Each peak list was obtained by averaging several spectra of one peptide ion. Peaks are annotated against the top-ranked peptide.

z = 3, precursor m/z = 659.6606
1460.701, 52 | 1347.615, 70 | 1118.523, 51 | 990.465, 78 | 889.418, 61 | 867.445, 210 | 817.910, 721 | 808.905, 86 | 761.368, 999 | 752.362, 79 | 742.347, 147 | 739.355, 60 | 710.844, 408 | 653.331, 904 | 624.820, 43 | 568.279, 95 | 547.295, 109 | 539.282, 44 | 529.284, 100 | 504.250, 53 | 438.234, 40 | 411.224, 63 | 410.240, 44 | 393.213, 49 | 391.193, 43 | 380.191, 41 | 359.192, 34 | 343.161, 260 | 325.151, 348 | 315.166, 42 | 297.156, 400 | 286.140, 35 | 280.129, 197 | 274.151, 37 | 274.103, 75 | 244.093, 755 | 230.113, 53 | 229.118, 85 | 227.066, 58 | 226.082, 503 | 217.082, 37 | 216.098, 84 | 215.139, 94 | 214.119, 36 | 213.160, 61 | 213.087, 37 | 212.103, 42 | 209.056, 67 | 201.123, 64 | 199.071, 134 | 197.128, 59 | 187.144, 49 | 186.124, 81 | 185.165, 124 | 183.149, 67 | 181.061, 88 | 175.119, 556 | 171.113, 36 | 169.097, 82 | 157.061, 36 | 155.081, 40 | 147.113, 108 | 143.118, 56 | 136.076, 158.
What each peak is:
mz,ion
761.368,y13(2+)
653.331,y11(2+)
244.093,b2
817.910,y14(2+)
175.119,y1
226.082,b2-H2O
710.844,y12(2+)
325.151,b3-H2O
343.161,b3
867.445,y15(2+)
742.347,y6-NH3
199.071,internal-TD-H2O
185.165,internal-VL-CO
547.295,y4
529.284,y4-H2O
568.279,y9(2+)
215.139,internal-LT
808.905,y14-H2O(2+)
216.098,a2
186.124,internal-NV-CO
752.362,y13-H2O(2+)
990.465,y8-NH3
274.103,internal-TDG
889.418,y7-NH3
213.160,internal-VL
197.128,internal-LT-H2O
227.066,b2-NH3
143.118,internal-GI-CO
504.250,y8(2+)
230.113,internal-QT
1118.523,y9-NH3
187.144,internal-LT-CO
539.282,b5-H2O
391.193,y3
624.820,y10(2+)
212.103,internal-QT-H2O
315.166,a3
380.191,y6(2+)
438.234,b4-H2O
274.151,y4(2+)
217.082,internal-TD
213.087,internal-PD
214.119,internal-NV
171.113,internal-GI
286.140,internal-DGI
Proposed peptide: ENVLTDGIQTFPDRTDR, high, 99%
PTMs: none
Molecular formula: C83H133N25O31
Matched intensity: 82%
Bond coverage: 12 of 16
Order taken from the database: E1-N2, T10-F11, P12-D13, T15-D16

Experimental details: The sample is from Escherichia coli. The fragments were produced by HCD.